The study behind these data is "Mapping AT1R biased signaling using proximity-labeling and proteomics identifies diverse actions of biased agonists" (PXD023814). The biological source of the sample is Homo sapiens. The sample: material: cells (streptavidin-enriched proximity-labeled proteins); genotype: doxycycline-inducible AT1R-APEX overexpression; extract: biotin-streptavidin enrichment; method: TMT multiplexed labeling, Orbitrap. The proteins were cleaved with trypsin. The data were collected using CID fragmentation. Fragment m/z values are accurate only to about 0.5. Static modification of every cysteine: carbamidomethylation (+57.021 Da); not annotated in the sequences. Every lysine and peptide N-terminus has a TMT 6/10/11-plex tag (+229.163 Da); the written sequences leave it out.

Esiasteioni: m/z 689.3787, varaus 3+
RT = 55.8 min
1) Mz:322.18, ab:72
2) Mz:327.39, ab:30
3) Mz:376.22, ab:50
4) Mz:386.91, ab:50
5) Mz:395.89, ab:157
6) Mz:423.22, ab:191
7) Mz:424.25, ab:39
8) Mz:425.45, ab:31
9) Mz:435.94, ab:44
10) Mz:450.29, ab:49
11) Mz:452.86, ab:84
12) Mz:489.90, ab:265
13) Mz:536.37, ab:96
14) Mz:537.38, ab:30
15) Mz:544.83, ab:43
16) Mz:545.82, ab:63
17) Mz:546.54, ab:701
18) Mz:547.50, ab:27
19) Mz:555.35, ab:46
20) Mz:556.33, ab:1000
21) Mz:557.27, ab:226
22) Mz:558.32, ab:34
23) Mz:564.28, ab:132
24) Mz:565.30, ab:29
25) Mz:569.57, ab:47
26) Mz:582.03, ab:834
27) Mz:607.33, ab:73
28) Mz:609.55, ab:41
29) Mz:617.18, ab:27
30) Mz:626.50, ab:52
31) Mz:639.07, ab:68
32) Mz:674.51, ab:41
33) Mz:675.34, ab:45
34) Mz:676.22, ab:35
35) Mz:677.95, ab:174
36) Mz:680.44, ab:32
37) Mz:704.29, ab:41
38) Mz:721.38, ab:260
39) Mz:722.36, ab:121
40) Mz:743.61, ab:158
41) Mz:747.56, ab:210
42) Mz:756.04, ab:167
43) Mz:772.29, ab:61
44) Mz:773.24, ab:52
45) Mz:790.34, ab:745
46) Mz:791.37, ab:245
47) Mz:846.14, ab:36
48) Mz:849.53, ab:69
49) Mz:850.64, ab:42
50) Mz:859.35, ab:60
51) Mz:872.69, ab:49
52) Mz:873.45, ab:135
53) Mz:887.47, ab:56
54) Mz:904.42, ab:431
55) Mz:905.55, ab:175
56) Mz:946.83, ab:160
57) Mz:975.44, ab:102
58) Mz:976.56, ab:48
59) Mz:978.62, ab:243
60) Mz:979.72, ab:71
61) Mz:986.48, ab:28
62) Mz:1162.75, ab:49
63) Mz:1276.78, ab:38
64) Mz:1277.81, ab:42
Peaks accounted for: y2 +FR = 322.18, y3 +Q = 450.29, y4 +N = 564.28, y6 +PE = 790.34, y6++ = 395.89, y7 +N = 904.42, y7++ = 452.86, y8 +A = 975.44, y9++ +L = 544.83, y13++ = 756.04, b3 +NLV = 556.33, b6 +PPV = 849.53, b7 +E = 978.62, b7++ = 489.90, b8++ +L = 546.54, b9 +A = 1162.75, b9++ = 582.03, b10 +N = 1276.78, b14++ = 873.45, b15++ +F = 946.83, y5-H2O = 675.34, y6-H2O = 772.29, y7-NH3 = 887.47, b3 isotope = 557.27, y4 isotope = 565.30, y6 isotope = 791.37, b6 isotope = 850.64, y7 isotope = 905.55, y8 isotope = 976.56, b7 isotope = 979.72
Best match: NLVPPVELANPENQFR
Match confidence: 0.99
Modified residues: only the fixed ones
Chemical formula: C90[13C]4H149N24[15N]O27
Theoretical neutral mass: 2065.1159 Da
Precursor mass error: -0.8 ppm
Matched intensity: 73%
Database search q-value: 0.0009
Termini: one end was not made by the enzyme
Stretches of unproven order: N1-V3, P4-V6, P11-E12